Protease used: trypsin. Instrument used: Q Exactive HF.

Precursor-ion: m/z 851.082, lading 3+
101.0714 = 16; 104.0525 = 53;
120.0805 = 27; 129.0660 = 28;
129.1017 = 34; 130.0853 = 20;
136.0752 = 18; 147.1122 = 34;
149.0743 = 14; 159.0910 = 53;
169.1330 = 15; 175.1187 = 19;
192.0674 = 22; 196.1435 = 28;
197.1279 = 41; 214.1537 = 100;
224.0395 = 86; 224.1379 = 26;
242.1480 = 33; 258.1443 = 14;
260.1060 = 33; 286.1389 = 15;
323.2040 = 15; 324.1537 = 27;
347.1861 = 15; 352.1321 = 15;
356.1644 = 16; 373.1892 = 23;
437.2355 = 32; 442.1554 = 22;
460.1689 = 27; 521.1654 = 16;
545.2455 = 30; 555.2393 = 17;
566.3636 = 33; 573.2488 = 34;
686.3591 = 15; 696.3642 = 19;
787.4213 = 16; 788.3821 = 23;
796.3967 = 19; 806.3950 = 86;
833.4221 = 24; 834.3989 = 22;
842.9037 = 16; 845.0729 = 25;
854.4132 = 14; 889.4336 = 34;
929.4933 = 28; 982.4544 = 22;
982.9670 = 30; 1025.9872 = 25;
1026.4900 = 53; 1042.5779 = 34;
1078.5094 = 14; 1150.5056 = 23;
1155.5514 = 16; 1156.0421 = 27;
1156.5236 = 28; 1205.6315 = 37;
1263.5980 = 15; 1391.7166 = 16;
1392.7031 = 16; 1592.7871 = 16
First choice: QIMQSWADAEWYLSRPELAEK
ID confidence: 99%
Modified residues: none
Theoretical neutral mass: 2550.2213 Da
Bonds covered: 13 of 20
Observed mass: 2550.224 Da
Explained peaks:
101.0714 = 16 "a1"; 104.0525 = 53 "imm M";
120.0805 = 27 "unassigned"; 129.0660 = 28 "unassigned";
129.1017 = 34 "y1-H2O"; 130.0853 = 20 "y1-NH3";
136.0752 = 18 "imm Y"; 147.1122 = 34 "y1";
149.0743 = 14 "unassigned"; 159.0910 = 53 "imm W";
169.1330 = 15 "unassigned"; 175.1187 = 19 "unassigned";
192.0674 = 22 "unassigned"; 196.1435 = 28 "unassigned";
197.1279 = 41 "unassigned"; 214.1537 = 100 "a2";
224.0395 = 86 "unassigned"; 224.1379 = 26 "b2-H2O";
242.1480 = 33 "b2"; 258.1443 = 14 "y2-H2O";
260.1060 = 33 "unassigned"; 286.1389 = 15 "unassigned";
323.2040 = 15 "unassigned"; 324.1537 = 27 "unassigned";
347.1861 = 15 "y3"; 352.1321 = 15 "unassigned";
356.1644 = 16 "b3-NH3"; 373.1892 = 23 "b3";
437.2355 = 32 "unassigned"; 442.1554 = 22 "unassigned";
460.1689 = 27 "unassigned"; 521.1654 = 16 "unassigned";
545.2455 = 30 "unassigned"; 555.2393 = 17 "unassigned";
566.3636 = 33 "unassigned"; 573.2488 = 34 "unassigned";
686.3591 = 15 "y6"; 696.3642 = 19 "y11²⁺";
787.4213 = 16 "unassigned"; 788.3821 = 23 "unassigned";
796.3967 = 19 "y13²⁺"; 806.3950 = 86 "unassigned";
833.4221 = 24 "unassigned"; 834.3989 = 22 "unassigned";
842.9037 = 16 "unassigned"; 845.0729 = 25 "precursor-H2O³⁺";
854.4132 = 14 "unassigned"; 889.4336 = 34 "y15²⁺";
929.4933 = 28 "y8"; 982.4544 = 22 "y16²⁺";
982.9670 = 30 "unassigned"; 1025.9872 = 25 "y17²⁺";
1026.4900 = 53 "y17²⁺ isotope"; 1042.5779 = 34 "y9";
1078.5094 = 14 "unassigned"; 1150.5056 = 23 "unassigned";
1155.5514 = 16 "y19²⁺"; 1156.0421 = 27 "unassigned";
1156.5236 = 28 "unassigned"; 1205.6315 = 37 "y10";
1263.5980 = 15 "unassigned"; 1391.7166 = 16 "y11";
1392.7031 = 16 "unassigned"; 1592.7871 = 16 "unassigned"